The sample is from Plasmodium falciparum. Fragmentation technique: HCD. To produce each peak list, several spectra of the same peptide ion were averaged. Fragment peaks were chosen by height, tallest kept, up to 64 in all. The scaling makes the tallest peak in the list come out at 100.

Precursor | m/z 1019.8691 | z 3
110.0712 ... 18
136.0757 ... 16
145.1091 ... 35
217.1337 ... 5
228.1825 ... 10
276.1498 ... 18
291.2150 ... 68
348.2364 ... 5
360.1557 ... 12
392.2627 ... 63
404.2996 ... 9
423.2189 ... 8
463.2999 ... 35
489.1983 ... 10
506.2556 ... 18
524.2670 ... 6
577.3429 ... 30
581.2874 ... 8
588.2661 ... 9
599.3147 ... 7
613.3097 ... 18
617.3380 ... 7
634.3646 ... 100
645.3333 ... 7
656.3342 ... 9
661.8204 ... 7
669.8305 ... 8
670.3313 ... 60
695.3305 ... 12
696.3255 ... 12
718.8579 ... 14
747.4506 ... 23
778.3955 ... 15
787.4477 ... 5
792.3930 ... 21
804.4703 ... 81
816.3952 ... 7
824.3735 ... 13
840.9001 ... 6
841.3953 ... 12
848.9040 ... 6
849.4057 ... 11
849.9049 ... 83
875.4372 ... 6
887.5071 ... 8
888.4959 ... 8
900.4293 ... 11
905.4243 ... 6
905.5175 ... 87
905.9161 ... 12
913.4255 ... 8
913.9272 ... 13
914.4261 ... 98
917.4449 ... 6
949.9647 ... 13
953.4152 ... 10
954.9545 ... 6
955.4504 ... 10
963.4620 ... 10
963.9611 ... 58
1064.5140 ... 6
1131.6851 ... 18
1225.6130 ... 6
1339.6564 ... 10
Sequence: [iTRAQ4plex]-MFTGNEEK[iTRAQ4plex]NPFDEVIITGLGNATK[iTRAQ4plex] (0.99)
Formula: C127[13C]9H217N32[15N]3O42S | Calculated mass: 3056.5854 Da | Bonds covered: 22 of 23 | Protein: Endonuclease ALBA3 (ALBA3, Q8IJX8) | Residues: 34-57 | Taxon: Plasmodium falciparum | Residues the ladder does not order: none
Peak identities: {"y5": 634.3646, "b13^2": 914.4261, "y8": 905.5175, "b12^2": 849.9049, "y7": 804.4703, "y1": 291.2150, "y2": 392.2627, "b9^2": 670.3313, "b14^2": 963.9611, "y3": 463.2999, "whole tag": 145.1091, "y4": 577.3429, "y6": 747.4506, "b11^2": 792.3930, "b3-H2O": 506.2556, "y10": 1131.6851, "b8^2": 613.3097, "b1": 276.1498, "b10^2": 718.8579, "b6": 824.3735, "b13-NH3^2": 905.9161, "b5": 695.3305, "b12-NH3^2": 841.3953, "int PFD": 360.1557, "b7": 953.4152, "int PFDE": 489.1983, "b9": 1339.6564, "b14-NH3^2": 955.4504, "int PFDEV": 588.2661, "y8-NH3": 888.4959, "b4": 581.2874, "b2": 423.2189, "y8-H2O": 887.5071, "y5-NH3": 617.3380, "b9-NH3^2": 661.8204, "int NEEK[iTRAQ4plex]": 645.3333, "b3": 524.2670, "b12-H2O^2": 840.9001, "b8": 1225.6130, "b13-H2O^2": 905.4243, "b14-H2O^2": 954.9545, "y7-NH3": 787.4477}